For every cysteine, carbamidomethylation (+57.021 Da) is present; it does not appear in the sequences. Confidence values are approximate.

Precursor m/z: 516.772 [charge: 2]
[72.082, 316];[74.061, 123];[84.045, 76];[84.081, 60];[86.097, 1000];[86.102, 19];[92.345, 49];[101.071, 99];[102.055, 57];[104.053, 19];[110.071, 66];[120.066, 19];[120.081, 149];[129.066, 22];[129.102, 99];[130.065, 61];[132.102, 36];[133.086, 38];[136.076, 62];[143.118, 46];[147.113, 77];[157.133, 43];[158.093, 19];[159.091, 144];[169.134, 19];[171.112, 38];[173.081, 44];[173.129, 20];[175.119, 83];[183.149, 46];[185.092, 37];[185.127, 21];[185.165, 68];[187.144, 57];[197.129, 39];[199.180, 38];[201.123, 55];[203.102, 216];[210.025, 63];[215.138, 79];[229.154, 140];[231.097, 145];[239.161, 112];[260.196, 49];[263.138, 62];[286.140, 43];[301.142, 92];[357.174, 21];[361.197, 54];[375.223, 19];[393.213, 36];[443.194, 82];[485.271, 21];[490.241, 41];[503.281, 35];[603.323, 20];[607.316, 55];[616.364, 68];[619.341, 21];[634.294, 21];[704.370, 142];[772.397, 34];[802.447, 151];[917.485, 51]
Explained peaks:
y1: 147.113
y2: 260.196
y3: 375.223
y4: 503.281
y5: 616.364
y6: 802.447
b2: 231.097
y1-H2O: 129.102
y4-H2O: 485.271
y6-NH3^2: 393.213
a1: 74.061
a2: 203.102
internal-LQD: 357.174
E-H2O immonium: 84.045
K-NH3 immonium: 84.081
L/I immonium: 86.097
Q immonium: 101.071
E immonium: 102.055
W immonium: 159.091
Leading candidate: TEWLQDLK (confidence 0.95)
Modifications: none
Theoretical neutral mass: 1031.5288 Da
Backbone bonds with an ion: 6 of 7
Protein: Ribosome-binding protein 1 (RRBP1, Q9P2E9)
Protein's organism: Homo sapiens
Observed mass: 1031.529 Da
Residues the ladder does not order: T1-E2

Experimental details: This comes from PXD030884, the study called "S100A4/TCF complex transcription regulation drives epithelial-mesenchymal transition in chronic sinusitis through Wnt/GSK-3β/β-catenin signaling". In terms of species, the sample is from Homo sapiens. Experimental condition: material: nasal mucosa tissue; clinical group: chronic rhinosinusitis. Proteolytic enzyme: trypsin. Instrument: Q Exactive HF, HCD.